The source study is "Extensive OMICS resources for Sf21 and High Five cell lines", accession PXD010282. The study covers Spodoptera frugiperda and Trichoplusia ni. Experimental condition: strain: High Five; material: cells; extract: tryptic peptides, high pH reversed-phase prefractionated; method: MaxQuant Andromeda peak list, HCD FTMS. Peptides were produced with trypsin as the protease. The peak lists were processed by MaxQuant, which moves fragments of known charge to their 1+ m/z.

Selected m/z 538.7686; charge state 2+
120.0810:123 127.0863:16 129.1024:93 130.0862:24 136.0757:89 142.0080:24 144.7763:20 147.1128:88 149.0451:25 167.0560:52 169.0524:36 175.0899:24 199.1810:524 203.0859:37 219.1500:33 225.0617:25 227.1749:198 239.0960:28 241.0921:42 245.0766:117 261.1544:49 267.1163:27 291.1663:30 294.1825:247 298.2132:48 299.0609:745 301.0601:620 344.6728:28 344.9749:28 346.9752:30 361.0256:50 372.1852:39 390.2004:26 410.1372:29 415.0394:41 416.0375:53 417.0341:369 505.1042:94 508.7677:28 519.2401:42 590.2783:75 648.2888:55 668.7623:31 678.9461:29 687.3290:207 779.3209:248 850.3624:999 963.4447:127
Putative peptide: LLAMEEENK
Chance of being right: 0.99
Modifications: none | Chemical formula: C45H77N11O17S | Precursor error: +0.6 ppm | Explained intensity: 47% | Protein match: non-specific serine/threonine protein kinase (LOC113503141, A0A7E5WKW3) | Residues: 689-697 | Taxon: Trichoplusia ni | Residues whose order the peaks leave open: none
Peak assignments:
ion	m/z
y1-18	129.1024
y1-17	130.0862
y1	147.1128
int. AM-28	175.0899
a2	199.1810
int. AM	203.0859
b2	227.1749
y2	261.1544
b3	298.2132
y3-18	372.1852
y3	390.2004
y4	519.2401
y5	648.2888
b6	687.3290
y6	779.3209
y7	850.3624
y8	963.4447